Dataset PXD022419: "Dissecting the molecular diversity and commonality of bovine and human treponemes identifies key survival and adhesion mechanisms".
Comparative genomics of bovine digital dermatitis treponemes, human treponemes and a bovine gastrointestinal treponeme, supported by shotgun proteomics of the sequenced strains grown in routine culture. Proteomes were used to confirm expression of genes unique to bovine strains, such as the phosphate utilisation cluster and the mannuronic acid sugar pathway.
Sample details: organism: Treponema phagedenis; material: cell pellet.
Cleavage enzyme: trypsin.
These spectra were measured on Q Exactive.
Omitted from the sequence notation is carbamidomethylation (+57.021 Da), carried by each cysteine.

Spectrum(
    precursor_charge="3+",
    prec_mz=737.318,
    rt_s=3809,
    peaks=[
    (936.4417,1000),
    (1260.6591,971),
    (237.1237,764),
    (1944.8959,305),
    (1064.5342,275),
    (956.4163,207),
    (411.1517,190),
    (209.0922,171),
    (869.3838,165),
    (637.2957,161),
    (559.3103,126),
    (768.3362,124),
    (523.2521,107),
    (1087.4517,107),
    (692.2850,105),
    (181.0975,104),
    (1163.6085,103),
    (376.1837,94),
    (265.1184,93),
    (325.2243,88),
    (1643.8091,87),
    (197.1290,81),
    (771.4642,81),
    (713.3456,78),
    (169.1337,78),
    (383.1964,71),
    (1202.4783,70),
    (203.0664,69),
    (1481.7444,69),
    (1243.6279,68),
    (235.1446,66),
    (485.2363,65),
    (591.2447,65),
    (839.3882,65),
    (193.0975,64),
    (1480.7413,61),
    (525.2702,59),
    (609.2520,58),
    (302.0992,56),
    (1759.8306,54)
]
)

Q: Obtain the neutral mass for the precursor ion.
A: 2208.932 Da, where the mass equals 3 times (m/z − 1.00728).

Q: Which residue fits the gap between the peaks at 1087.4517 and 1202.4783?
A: Difference 115.0266, in line with aspartate (D) (residue mass 115.0269).

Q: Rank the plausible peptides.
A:
- (pyro)-QPSDPTTGQIDMSTMNFNDK [almost certain, 99%]

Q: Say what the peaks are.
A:
  956.4163 y8
  411.1517 b4
  209.0922 b2
  869.3838 y7
  637.2957 y5
  768.3362 y6
  523.2521 y4
  1087.4517 y9
  692.2850 b7-H2O
  181.0975 a2
  376.1837 y3
  1202.4783 y10
  485.2363 internal PTTGQ
  591.2447 b6-H2O
  609.2520 b6
Likely co-fragmented peptide: TYGEDYGYPVKPFWEMAR [z=3] - b2 265.1184, y6 839.3882, y7 936.4417, y8 1064.5342, y9 1163.6085, y10 1260.6591, y12 1480.7413, y13 1643.8091, y16 1944.8959